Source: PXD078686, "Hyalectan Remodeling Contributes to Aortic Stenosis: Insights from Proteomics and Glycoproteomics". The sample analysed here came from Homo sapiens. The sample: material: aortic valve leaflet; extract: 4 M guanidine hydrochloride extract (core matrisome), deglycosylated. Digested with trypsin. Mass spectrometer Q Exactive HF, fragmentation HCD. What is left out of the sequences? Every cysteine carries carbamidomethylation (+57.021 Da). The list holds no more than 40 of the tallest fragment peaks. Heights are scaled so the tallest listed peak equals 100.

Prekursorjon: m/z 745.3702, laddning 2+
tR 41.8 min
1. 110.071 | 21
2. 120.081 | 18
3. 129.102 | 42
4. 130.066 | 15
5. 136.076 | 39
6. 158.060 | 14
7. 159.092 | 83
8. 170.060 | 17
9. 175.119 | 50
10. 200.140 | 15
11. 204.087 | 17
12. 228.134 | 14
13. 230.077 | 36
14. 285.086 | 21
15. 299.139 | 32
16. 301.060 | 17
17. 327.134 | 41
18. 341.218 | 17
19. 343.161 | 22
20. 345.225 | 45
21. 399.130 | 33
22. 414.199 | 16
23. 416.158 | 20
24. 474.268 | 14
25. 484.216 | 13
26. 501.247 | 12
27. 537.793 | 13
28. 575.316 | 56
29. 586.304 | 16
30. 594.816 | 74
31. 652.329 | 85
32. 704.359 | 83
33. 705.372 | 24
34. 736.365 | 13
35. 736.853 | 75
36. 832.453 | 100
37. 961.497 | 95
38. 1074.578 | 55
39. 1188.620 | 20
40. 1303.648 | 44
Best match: WDNLEKETEGLR [very strong, 99%]
Monoisotopic mass: 1488.7209 Da | Precursor mass error: +3.3 ppm | Cleavages seen: 10 of 11 | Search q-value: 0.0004 | Protein: Apolipoprotein A-I (APOA1, P02647) | Location: 96-107 | Taxon: Homo sapiens | Cleavage: one end was not made by the enzyme | Residues the ladder does not order: G10-L11
Labelled peaks: {"Imm-W": 159.092, "y1+": 175.119, "internal NL-CO": 200.140, "internal NL": 228.134, "internal DN": 230.077, "internal DNL": 343.161, "y3+": 345.225, "b3-NH3+": 399.130, "b3+": 416.158, "y4+": 474.268, "y9++": 537.793, "y5+": 575.316, "y10-NH3++": 586.304, "y10++": 594.816, "y11++": 652.329, "y6+": 704.359, "parent-H2O++": 736.365, "parent-NH3++": 736.853, "y7+": 832.453, "y8+": 961.497, "y9+": 1074.578, "y10+": 1188.620, "y11+": 1303.648}